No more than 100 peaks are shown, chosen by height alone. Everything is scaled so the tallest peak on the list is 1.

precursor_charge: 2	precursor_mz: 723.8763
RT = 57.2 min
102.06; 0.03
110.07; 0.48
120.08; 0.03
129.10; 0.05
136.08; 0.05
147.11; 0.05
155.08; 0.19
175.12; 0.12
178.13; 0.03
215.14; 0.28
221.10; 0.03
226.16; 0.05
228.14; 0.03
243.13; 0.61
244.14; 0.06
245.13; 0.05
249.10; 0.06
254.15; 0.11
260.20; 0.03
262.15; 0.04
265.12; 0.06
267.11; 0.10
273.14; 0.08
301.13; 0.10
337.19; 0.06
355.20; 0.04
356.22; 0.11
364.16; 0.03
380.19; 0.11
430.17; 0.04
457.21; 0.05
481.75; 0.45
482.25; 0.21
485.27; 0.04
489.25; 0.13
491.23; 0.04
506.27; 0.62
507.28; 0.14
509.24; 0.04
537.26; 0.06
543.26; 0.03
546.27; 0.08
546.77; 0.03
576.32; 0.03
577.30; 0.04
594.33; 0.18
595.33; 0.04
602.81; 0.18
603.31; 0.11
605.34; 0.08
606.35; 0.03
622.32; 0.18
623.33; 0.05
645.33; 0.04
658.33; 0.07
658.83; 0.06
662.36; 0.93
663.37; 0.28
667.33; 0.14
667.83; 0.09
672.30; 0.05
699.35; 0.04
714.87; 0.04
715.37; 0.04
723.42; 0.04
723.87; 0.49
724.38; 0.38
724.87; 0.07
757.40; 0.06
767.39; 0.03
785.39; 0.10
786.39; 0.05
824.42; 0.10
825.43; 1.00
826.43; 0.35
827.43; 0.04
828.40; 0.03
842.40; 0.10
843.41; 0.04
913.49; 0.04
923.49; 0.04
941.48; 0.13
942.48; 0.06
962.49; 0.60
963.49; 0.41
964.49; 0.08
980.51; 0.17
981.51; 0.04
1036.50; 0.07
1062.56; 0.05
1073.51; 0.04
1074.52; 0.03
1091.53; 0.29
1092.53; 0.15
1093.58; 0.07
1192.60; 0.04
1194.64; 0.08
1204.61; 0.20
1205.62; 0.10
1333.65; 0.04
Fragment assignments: y7 825.43 | y6 662.36 | y4 506.27 | b2 243.13 | y8 962.49 | parent^2 723.87 | Imm-H 110.07 | y8^2 481.75 | y8 isotope 963.49 | parent^2 isotope 724.38 | y7 isotope 826.43 | y9 1091.53 | y6 isotope 663.37 | a2 215.14 | y8^2 isotope 482.25 | y10 1204.61 | b5 622.32 | a5 594.33 | y10^2 602.81 | y9 isotope 1092.53 | y4 isotope 507.28 | y11^2 667.33 | b8 941.48 | y4-17 489.25 | y1 175.12 | y10^2 isotope 603.31 | b3 356.22 | int GVP 254.15 | int LEH 380.19 | int EH 267.11 | y10 isotope 1205.62 | int HY 301.13 | b7 842.40 | b6 785.39 | y11^2 isotope 667.83 | y5 605.34 | y8 2nd isotope 964.49 | y9^2 546.27 | int HY-28 273.14 | y11-18^2 658.33 | parent^2 2nd isotope 724.87 | y11-18^2 isotope 658.83 | y9-18^2 537.26 | b8 isotope 942.48 | b2 isotope 244.14 | int EH-18 249.10 | Imm-Y 136.08 | y2-17 245.13 | b5 isotope 623.33 | b6 isotope 786.39 | y2 262.15 | int ELEH 509.24 | a8 913.49 | y7 2nd isotope 827.43 | b7 isotope 843.41 | b4 485.27 | y11 1333.65 | int EHY 430.17 | parent-18^2 714.87 | y9-18 1073.51 | a5 isotope 595.33 | Imm-F 120.08 | y9^2 isotope 546.77 | Imm-E 102.06 | y9-18 isotope 1074.52
Hits:
* IELEHYGVPFSR, 0.99
Calculated mass: 1445.7303 Da
Bonds covered: 10 of 11
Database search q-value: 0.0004
Source protein: Succinate dehydrogenase [ubiquinone] flavoprotein subunit, mitochondrial (SDH1, Q00711)
Observed mass: 1445.738 Da
Stretches of unproven order: P9-F10

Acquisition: The sample originates from Saccharomyces cerevisiae. The proteins had been digested by trypsin. Fragmentation method: HCD.